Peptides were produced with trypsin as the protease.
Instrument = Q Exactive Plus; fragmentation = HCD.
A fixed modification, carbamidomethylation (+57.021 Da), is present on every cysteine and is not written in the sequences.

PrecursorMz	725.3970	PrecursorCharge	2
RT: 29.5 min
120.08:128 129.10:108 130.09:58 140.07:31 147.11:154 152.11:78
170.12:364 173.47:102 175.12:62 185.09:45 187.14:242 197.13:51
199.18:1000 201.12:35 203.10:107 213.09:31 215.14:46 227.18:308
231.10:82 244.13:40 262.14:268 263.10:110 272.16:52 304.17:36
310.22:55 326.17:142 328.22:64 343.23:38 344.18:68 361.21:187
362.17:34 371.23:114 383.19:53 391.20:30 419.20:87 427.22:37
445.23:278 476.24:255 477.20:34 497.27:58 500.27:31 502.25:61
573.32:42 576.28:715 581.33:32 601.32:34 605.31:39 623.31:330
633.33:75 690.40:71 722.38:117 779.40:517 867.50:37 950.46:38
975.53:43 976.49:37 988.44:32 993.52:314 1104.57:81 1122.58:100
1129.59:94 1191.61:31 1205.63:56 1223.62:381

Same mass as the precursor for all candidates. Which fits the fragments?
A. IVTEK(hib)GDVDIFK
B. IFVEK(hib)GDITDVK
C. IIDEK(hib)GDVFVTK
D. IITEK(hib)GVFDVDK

IITEK(hib)GVFDVDK, candidate D.

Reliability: 90%
Assignments:
120.08,imm. F
129.10,y(1)-18
130.09,y(1)-17
147.11,y(1)
187.14,internal IT-28
197.13,internal IT-18
199.18,a(2)
203.10,internal TE-28
213.09,internal TE-18
215.14,internal IT
227.18,b(2)
231.10,internal TE
244.13,y(2)-18
262.14,y(2)
263.10,internal FD
272.16,internal K(hib)G
304.17,internal GVF
310.22,b(3)-18
328.22,b(3)
344.18,y(3)-17
361.21,y(3)
362.17,internal VFD
419.20,internal GVFD
427.22,internal TEK(hib)-18
445.23,internal TEK(hib)
476.24,y(4)
497.27,y(8)^2
500.27,internal EK(hib)GV
502.25,internal TEK(hib)G
623.31,y(5)
722.38,y(6)
779.40,y(7)
975.53,y(8)-18
993.52,y(8)
1104.57,y(9)-18
1122.58,y(9)
1223.62,y(10)